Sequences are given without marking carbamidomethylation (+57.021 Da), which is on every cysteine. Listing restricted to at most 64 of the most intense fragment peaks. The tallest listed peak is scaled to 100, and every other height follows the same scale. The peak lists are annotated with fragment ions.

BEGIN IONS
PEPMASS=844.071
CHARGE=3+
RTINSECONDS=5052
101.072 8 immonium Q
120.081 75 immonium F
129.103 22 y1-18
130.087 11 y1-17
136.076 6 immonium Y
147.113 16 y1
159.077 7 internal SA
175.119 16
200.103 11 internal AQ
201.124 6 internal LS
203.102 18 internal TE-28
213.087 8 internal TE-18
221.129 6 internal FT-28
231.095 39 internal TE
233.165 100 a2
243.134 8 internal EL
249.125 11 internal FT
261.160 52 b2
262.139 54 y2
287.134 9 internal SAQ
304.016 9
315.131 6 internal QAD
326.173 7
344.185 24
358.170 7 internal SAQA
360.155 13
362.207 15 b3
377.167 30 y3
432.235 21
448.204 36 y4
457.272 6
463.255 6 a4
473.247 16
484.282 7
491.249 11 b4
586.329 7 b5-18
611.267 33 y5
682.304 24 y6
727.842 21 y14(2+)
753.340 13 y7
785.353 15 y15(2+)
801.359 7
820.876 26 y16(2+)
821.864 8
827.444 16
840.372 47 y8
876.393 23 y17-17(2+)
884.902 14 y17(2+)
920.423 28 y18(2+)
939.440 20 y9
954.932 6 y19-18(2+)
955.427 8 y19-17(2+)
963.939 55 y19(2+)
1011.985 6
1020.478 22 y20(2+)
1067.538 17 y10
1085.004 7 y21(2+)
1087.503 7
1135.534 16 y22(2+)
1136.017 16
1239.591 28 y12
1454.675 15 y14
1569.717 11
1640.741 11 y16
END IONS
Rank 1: LFTELSAQADSQGDKVSAAYADDK (prob. 0.99)
PTMs: none
Explained intensity: 84%
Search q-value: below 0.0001
Protein: Ferritin-like protein (napA, A0AAI8MLH8)
Position in protein: 106-129
Organism: Helicobacter cinaedi
Measured neutral mass: 2529.191 Da

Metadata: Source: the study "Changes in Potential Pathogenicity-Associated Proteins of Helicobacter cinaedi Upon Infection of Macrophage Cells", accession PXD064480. The sample originates from Helicobacter cinaedi CCUG 18818 = ATCC BAA-847. Protease used: trypsin. Instrument = Q Exactive HF.